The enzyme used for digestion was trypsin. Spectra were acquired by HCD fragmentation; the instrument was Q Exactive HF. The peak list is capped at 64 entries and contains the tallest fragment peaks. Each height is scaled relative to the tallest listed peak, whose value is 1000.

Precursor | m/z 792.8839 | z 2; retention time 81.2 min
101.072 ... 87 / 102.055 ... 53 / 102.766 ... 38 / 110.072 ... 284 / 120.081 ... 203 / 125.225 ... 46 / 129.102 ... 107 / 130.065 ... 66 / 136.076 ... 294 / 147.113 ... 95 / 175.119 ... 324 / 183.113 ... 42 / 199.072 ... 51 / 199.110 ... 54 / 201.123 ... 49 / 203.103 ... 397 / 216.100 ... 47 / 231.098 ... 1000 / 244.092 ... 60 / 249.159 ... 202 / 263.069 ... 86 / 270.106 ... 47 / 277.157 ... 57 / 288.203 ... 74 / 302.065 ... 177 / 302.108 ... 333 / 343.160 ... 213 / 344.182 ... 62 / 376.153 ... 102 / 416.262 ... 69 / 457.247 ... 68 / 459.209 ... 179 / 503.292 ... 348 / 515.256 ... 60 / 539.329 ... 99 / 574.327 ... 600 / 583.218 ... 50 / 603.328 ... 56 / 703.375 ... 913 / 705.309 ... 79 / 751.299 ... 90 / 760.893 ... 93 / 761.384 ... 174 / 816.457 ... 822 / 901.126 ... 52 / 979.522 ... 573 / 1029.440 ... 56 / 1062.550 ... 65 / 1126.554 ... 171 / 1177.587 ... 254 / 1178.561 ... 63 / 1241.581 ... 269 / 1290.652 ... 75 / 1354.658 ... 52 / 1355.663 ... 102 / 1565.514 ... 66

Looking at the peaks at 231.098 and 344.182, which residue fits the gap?
The separation is 113.084, consistent with leucine or isoleucine (L/I) at residue mass 113.084.

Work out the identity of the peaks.
m/z 175.119: y1 +R
m/z 288.203: y2 +I
m/z 416.262: y3 +Q
m/z 503.292: y4 +S
m/z 574.327: y5 +A
m/z 703.375: y6 +E
m/z 816.457: y7 +L
m/z 979.522: y8 +Y
m/z 1126.554: y9 +M[Oxidation]
m/z 1241.581: y10 +D
m/z 1354.658: y11 +L
m/z 231.098: b2 +TE
m/z 344.182: b3 +L
m/z 459.209: b4 +D
m/z 1062.550: y9-CH4SO
m/z 1177.587: y10-CH4SO
m/z 705.309: b6-CH4SO
m/z 751.299: b6-H2O
m/z 203.103: a2
m/z 263.069: internal DM[Oxidation]
m/z 376.153: internal LDM[Oxidation]
m/z 101.072: immonium Q
m/z 102.055: immonium E
m/z 136.076: immonium Y

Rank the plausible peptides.
TELDM[Oxidation]YLEASQIR
Probability correct: 0.99

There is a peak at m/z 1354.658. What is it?
The ion y11 gives the peak at m/z 1354.658; it corresponds to the last 11 residues (LDMYLEASQIR), charge 1+.

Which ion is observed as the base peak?
The ion b2 accounts for m/z 231.098: the first 2 residues (TE), charge 1+.

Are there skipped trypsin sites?
Missed sites: 0.

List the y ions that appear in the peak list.
y1, y2, y3, y4, y5, y6, y7, y8, y9, y10 and y11.